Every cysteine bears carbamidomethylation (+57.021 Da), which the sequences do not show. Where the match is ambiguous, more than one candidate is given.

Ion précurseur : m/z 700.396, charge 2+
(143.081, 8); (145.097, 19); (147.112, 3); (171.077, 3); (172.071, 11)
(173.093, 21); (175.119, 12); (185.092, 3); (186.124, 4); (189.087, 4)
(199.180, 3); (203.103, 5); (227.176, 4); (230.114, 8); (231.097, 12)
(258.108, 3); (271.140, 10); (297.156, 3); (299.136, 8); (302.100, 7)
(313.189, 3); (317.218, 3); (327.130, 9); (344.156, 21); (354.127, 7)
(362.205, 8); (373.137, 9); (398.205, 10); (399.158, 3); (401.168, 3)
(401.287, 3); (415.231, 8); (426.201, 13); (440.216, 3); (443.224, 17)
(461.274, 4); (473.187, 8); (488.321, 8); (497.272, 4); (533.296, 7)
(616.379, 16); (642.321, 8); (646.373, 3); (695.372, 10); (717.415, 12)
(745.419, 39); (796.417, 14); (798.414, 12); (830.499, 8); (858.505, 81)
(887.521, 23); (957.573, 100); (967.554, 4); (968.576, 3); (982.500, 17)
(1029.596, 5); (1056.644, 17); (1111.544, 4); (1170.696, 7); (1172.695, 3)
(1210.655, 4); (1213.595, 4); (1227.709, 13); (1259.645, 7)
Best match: TAGNVVIEQSLLR (0.99)
Elemental formula: C60H106N18O20
Calculated monoisotopic mass: 1398.7831 Da
Share of listed intensity explained: 62%
From protein: Pilus assembly protein PilC (B9G79_11285, A0A1Z3N9H9)
Protein positions: 298-310
Explained peaks: 175.119 -> y1 +R, 401.287 -> y3 +LL, 488.321 -> y4 +S, 616.379 -> y5 +Q, 745.419 -> y6 +E, 858.505 -> y7 +I, 957.573 -> y8 +V, 1056.644 -> y9 +V, 1170.696 -> y10 +N, 1227.709 -> y11 +G, 173.093 -> b2 +TA, 230.114 -> b3 +G, 344.156 -> b4 +N, 443.224 -> b5 +V, 327.130 -> b4-NH3, 426.201 -> b5-NH3, 145.097 -> a2, 415.231 -> a5, 172.071 -> internal GN, 199.180 -> internal LL-CO, 227.176 -> internal LL, 271.140 -> internal GNV, 313.189 -> internal NVV
Likely co-fragmented peptide: AADDAAGLAISEGLK (2+, m/z 701.37): 143.081 -> b2, 147.112 -> y1, 258.108 -> b3, 317.218 -> y3, 373.137 -> b4, 533.296 -> y5, 646.373 -> y6, 717.415 -> y7, 830.499 -> y8, 887.521 -> y9, 1029.596 -> y11, 1259.645 -> y13

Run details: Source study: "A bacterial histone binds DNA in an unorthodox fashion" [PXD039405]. Experimental condition: organism: Bdellovibrio bacteriovorus; material: cells; extract: whole cell extract; method: Q Exactive, HCD, 120 min gradient. Digestion: trypsin. The spectra were recorded with HCD fragmentation.